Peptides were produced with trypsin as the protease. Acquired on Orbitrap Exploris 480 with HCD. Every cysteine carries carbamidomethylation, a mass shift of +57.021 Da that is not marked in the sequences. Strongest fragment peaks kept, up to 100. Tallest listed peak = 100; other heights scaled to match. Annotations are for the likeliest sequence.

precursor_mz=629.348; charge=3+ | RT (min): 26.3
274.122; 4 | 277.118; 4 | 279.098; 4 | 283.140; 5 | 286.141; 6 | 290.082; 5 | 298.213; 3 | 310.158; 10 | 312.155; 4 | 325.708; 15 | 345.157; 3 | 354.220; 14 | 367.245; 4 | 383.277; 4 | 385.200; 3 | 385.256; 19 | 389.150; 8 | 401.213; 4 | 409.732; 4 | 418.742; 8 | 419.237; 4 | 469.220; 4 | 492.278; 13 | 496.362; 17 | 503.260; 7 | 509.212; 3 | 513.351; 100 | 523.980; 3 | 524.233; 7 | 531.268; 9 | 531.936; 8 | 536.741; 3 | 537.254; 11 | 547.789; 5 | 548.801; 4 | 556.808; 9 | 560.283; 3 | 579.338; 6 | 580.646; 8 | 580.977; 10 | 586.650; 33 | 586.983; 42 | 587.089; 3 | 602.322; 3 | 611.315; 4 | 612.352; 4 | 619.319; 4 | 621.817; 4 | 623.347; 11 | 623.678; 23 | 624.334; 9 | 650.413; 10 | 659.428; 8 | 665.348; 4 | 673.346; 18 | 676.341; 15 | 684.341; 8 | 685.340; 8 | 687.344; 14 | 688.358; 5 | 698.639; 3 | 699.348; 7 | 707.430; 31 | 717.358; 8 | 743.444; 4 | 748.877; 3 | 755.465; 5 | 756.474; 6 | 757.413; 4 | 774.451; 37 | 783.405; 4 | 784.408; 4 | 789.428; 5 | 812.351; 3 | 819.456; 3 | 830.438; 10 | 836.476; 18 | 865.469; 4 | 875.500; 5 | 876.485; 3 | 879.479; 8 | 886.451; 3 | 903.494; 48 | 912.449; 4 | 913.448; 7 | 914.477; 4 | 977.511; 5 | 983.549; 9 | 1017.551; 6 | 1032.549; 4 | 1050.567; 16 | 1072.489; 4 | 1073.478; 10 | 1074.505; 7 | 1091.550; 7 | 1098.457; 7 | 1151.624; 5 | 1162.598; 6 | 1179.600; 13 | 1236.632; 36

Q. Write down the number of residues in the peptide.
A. A total of 15 residues.

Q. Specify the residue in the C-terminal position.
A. Lysine [K].

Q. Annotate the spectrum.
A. {"513.35": "y4", "650.41": "y5", "325.71": "y5 2+", "707.43": "y6", "354.22": "y6 2+", "836.48": "y7", "418.74": "y7 2+", "983.55": "y8", "492.28": "y8 2+", "865.47": "y14 2+", "383.28": "b3", "496.36": "b4", "659.43": "b5", "774.45": "b6", "903.49": "b7", "1050.57": "b8", "1179.60": "b9", "1236.63": "b10", "687.34": "b11 2+", "819.46": "y7-NH3", "409.73": "y7-H2O 2+", "547.79": "y9-H2O 2+", "1032.55": "b8-H2O", "1162.60": "b9-NH3", "783.41": "b13-H2O 2+", "875.50": "a7", "623.35": "prec-H2O 3+", "623.68": "prec-NH3 3+", "277.12": "int. EF", "279.10": "int. YD", "367.25": "int. PLR"}

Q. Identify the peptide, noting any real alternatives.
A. RILLYDEFEGHPLRK [0.99]

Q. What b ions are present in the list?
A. b3, b4, b5, b6, b7, b8, b9, b10 and b11.

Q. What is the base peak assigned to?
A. The peak at m/z 513.351 is the ion y4, which here means the last 4 residues (PLRK), charge 1+.

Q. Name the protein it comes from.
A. NADH-quinone oxidoreductase subunit C (nuoC, A0A4Y6CT84), residues 129 to 143.